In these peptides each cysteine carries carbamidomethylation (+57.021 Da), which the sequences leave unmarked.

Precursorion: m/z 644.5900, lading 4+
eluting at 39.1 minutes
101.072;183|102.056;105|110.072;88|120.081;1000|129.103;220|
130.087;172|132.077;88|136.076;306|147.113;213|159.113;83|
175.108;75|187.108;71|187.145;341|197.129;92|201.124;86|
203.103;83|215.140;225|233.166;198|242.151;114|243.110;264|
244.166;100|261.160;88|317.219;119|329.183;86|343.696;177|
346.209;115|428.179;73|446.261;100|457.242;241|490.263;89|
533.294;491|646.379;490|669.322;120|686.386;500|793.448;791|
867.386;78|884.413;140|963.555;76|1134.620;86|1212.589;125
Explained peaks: 147.11 (y1 +K); 317.22 (y3 +GL); 159.11 (y3++); 446.26 (y4 +E); 533.29 (y5 +S); 646.38 (y6 +L); 793.45 (y7 +F); 963.56 (y9 +GL); 215.14 (b2 +TL); 329.18 (b3 +N); 457.24 (b4 +Q); 669.32 (b6 +PD); 884.41 (b8 +SQ); 129.10 (y1-H2O); 130.09 (y1-NH3); 197.13 (b2-H2O); 867.39 (b8-NH3); 187.15 (a2); 175.11 (TT-CO internal); 201.12 (LS internal); 203.10 (TT internal); 233.17 (LF-CO internal); 242.15 (QL internal); 243.11 (NQ internal); 261.16 (LF internal); 428.18 (QPDS internal); 101.07 (imm Q); 102.06 (imm E); 120.08 (imm F)
Candidate peptides:
#1 TLNQPDSQLQLTTGN(deam)GLFLSEGLK | 0.40
#2 TLNQPDSQLQ(deam)LTTGNGLFLSEGLK | 0.30
#3 TLNQPDSQLQLTTGNGLFLSEGLK at M+1 | 0.25
#4 TLNQPDSQ(deam)LQLTTGNGLFLSEGLK | 0.05
Organism: Homo sapiens | Neutral mass: 2574.331 Da

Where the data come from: Species sampled: Homo sapiens. Conditions of this sample: material: blood plasma; clinical group: obesity; extract: undepleted plasma digest. Protease for the digest: trypsin. The data were collected using HCD fragmentation.